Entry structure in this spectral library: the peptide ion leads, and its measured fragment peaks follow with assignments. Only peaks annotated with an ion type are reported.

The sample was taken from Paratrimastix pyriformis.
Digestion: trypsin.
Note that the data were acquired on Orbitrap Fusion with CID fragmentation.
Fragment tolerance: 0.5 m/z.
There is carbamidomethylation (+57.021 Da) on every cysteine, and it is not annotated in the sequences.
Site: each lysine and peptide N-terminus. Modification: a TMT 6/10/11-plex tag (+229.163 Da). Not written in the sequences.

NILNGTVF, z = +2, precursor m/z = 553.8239
pico 166.2 intens. 108 y(1)+
pico 265.3 intens. 274 y(2)+
pico 457.3 intens. 179 b(2)+
pico 537.2 intens. 216 y(5)+
pico 544.9 intens. 999 parent-H2O++
pico 570.3 intens. 276 b(3)+
pico 684.4 intens. 132 b(4)+
pico 824.4 intens. 234 b(6)-H2O+
pico 842.6 intens. 579 b(6)+
pico 941.6 intens. 275 b(7)+
Confidence: almost certain